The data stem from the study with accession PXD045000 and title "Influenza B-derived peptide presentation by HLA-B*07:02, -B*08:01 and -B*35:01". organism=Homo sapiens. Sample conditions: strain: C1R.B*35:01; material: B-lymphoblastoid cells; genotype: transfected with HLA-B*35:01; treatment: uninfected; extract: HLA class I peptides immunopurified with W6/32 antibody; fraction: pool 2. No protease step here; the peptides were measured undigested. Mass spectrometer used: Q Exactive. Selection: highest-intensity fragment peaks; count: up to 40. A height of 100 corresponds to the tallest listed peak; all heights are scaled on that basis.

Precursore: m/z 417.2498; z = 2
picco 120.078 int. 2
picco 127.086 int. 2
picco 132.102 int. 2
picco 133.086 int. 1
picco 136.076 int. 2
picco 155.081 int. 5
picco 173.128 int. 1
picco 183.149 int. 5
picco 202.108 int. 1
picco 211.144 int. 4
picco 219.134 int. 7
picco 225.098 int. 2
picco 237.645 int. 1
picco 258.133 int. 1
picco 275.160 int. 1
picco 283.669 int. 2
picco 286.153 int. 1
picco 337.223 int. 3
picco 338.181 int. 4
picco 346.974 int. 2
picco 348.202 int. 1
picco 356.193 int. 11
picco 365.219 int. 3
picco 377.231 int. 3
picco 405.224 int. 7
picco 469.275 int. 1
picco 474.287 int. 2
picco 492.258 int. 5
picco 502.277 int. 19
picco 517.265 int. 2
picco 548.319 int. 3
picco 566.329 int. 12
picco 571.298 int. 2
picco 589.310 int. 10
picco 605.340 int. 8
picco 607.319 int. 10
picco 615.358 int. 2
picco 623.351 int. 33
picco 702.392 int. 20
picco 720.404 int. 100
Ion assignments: 132.102 y1, 219.134 y2, 356.193 y3, 469.275 y4, 566.329 y5, 283.669 y5²⁺, 623.351 y6, 720.404 y7, 211.144 b2, 365.219 b4, 615.358 b6, 702.392 b7, 338.181 y3-H2O, 548.319 y5-H2O, 605.340 y6-H2O, 183.149 a2, 337.223 a4, 127.086 int(PG-CO), 155.081 int(PG), 225.098 int(HS), 348.202 int(PLH), 405.224 int(GPLH), 502.277 int(PGPLH), 589.310 int(PGPLHS)
Rank 1: LPGPLHSL
ID confidence: 0.99
Competing matches: none
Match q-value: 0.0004
Stretches of unproven order: none